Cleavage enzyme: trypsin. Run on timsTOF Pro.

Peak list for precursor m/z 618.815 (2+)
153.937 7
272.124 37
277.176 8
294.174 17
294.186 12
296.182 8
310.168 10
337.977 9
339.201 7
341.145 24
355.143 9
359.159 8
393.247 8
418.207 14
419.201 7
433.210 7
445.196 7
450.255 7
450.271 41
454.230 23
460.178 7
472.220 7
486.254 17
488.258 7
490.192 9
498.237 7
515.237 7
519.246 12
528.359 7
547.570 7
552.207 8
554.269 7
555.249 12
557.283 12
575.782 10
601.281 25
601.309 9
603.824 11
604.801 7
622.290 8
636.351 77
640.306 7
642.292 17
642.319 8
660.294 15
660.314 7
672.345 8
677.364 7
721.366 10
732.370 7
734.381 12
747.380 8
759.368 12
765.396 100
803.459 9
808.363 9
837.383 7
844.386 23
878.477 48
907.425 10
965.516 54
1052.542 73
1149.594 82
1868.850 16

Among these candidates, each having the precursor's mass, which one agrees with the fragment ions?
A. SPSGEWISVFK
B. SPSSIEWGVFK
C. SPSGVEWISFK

Candidate B: SPSSIEWGVFK.

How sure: secure, 99%
Marked peaks: [(765.396, "y6"), (1149.594, "y10"), (636.351, "y5"), (1052.542, "y9"), (965.516, "y8"), (878.477, "y7"), (450.271, "y4"), (272.124, "b3"), (601.281, "b6"), (341.145, "b4-H2O"), (844.386, "b8"), (454.230, "b5-H2O"), (310.168, "y5-NH3^2+"), (747.380, "y6-H2O"), (393.247, "y3"), (359.159, "b4"), (472.220, "int EWGV")]